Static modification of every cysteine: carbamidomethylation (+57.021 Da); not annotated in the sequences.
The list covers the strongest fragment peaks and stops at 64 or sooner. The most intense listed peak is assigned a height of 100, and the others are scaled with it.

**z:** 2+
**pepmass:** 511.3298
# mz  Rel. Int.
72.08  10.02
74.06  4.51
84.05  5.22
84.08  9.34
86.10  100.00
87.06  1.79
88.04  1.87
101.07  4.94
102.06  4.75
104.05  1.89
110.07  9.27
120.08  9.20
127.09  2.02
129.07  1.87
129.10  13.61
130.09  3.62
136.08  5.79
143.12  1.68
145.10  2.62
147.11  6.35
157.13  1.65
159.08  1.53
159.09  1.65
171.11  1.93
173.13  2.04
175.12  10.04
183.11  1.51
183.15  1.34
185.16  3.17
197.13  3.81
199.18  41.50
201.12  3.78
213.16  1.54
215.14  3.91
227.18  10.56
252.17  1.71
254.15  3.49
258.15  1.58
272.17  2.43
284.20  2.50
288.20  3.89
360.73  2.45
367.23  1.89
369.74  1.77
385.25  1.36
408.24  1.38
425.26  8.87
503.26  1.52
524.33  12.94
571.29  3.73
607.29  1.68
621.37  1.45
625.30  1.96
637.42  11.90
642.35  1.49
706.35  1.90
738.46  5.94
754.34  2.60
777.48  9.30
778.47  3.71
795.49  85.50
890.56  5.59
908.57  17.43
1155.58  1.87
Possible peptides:
1. LLGTLVHLR | 99%
PTMs: none | Calculated monoisotopic mass: 1020.6444 Da | Mass error: +0.6 ppm | Matched intensity: 76% | Taxon: Enterobacter cloacae
Fragment annotation: 175.12 is y1 | 288.20 is y2 | 425.26 is y3 | 524.33 is y4 | 637.42 is y5 | 738.46 is y6 | 369.74 is y6²⁺ | 795.49 is y7 | 908.57 is y8 | 227.18 is b2 | 284.20 is b3 | 385.25 is b4 | 408.24 is y3-NH3 | 360.73 is y6-H2O²⁺ | 777.48 is y7-H2O | 890.56 is y8-H2O | 367.23 is b4-H2O | 199.18 is a2 | 143.12 is internal LG-CO | 159.08 is internal GT | 171.11 is internal LG | 185.16 is internal LV-CO | 197.13 is internal TL-H2O | 213.16 is internal LV | 215.14 is internal TL | 72.08 is immonium V | 74.06 is immonium T | 86.10 is immonium L/I | 110.07 is immonium H

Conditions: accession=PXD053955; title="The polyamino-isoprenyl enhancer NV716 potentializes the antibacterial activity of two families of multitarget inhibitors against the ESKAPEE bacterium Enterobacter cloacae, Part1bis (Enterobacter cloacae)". Sample organism: Enterobacter cloacae. Recorded for this sample: strain: ATCC 23355; material: cell lysate; extract: streptavidin enrichment of click-labelled proteins. Enzyme used for proteolysis: trypsin. The experiment used Q Exactive Plus as its mass spectrometer. The peak lists were processed by MaxQuant, which moves fragments of known charge to their 1+ m/z.